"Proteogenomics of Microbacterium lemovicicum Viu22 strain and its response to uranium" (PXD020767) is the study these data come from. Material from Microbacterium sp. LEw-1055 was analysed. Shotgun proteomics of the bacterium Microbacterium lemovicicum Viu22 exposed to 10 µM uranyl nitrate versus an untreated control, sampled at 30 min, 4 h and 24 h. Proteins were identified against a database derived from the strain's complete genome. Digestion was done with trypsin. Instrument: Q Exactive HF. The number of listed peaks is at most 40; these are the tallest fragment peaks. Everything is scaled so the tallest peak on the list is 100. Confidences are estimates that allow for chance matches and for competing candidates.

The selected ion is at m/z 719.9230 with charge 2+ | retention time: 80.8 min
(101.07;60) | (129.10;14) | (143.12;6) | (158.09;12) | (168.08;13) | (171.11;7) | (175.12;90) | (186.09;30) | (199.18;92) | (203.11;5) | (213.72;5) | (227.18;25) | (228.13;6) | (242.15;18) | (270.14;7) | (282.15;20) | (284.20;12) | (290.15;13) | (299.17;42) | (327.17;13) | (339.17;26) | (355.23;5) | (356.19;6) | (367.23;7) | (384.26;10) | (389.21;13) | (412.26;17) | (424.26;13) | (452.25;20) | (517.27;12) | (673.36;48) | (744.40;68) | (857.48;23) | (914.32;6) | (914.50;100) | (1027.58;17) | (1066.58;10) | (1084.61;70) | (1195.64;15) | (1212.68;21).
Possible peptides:
* LIQGLGLAGVQVDR (99%)
Elemental formula: C63H111N19O19
Precursor error: +0.8 ppm
Share of listed intensity explained: 84%
Peak labels: 914.50 -> y9 | 199.18 -> a2 | 175.12 -> y1 | 1084.61 -> y11 | 744.40 -> y7 | 101.07 -> imm Q | 673.36 -> y6 | 299.17 -> IQG internal | 186.09 -> QG internal | 227.18 -> b2 | 857.48 -> y8 | 1212.68 -> y12 | 242.15 -> IQ internal | 412.26 -> b4 | 1027.58 -> y10 | 1195.64 -> y12-NH3 | 389.21 -> y3 | 290.15 -> y2 | 284.20 -> LGL internal | 517.27 -> y4 | 158.09 -> y1-NH3 | 384.26 -> a4 | 171.11 -> GL internal | 228.13 -> VQ internal | 143.12 -> GL-CO internal | 356.19 -> QGLG internal | 355.23 -> b3